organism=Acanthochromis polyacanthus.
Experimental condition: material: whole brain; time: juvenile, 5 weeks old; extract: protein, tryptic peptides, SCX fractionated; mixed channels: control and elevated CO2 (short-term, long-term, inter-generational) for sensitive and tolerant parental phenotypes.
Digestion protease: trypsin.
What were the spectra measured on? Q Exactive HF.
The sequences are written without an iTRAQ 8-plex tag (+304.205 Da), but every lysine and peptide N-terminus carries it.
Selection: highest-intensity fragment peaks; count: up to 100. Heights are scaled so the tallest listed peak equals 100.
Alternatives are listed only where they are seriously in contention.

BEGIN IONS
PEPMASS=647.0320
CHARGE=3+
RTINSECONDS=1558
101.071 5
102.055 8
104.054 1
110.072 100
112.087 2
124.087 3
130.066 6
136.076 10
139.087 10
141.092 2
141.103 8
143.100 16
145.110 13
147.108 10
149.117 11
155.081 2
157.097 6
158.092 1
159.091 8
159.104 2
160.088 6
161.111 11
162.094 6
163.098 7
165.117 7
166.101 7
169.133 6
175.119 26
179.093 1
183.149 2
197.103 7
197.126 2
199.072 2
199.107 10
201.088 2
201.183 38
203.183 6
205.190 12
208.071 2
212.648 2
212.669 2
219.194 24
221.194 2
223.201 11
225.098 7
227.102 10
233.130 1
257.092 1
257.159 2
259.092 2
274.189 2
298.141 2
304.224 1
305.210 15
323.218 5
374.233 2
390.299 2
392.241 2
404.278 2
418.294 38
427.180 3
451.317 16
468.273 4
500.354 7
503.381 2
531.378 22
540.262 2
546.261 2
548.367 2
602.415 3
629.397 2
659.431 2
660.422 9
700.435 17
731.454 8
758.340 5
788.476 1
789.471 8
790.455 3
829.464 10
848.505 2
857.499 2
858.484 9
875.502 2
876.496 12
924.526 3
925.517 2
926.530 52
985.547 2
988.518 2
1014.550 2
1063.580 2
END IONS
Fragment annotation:
- y1, 175.119
- y2, 274.189
- y4, 500.354
- y5, 629.397
- y6, 700.435
- y7, 829.464
- y8, 926.530
- y9, 1063.580
- b1, 418.294
- b2, 531.378
- b3, 660.422
- b4, 789.471
- b5, 876.496
- y1-NH3, 158.092
- y2-NH3, 257.159
- b5-H2O, 858.484
- a1, 390.299
- a2, 503.381
- a5, 848.505
- int(SH-CO), 197.103
- int(PE-CO), 199.107
- int(EA), 201.088
- int(SH), 225.098
- int(PE), 227.102
- int(Q(deam)E), 259.092
- int(PEA), 298.141
- int(PEAE), 427.180
- int(PEAEL), 540.262
- immonium E, 102.055
- immonium H, 110.072
- immonium R-NH3, 112.087
- whole tag, 305.210
Putative IDs: {"LIQ(deam)ESHPEAELIVR": "very high"}
Mods: deamidation on Q3 | Formula: C79[13C]7H143N22[15N]O27 | Calculated mass: 1938.0729 Da | Mass error: +0.7 ppm | Share of listed intensity explained: 54% | Backbone bonds with an ion: 12 of 13 | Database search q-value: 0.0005 | Protein: Spectrin alpha chain, non-erythrocytic 1 (A0A3Q1EVZ1) | Measured neutral mass: 1938.074 Da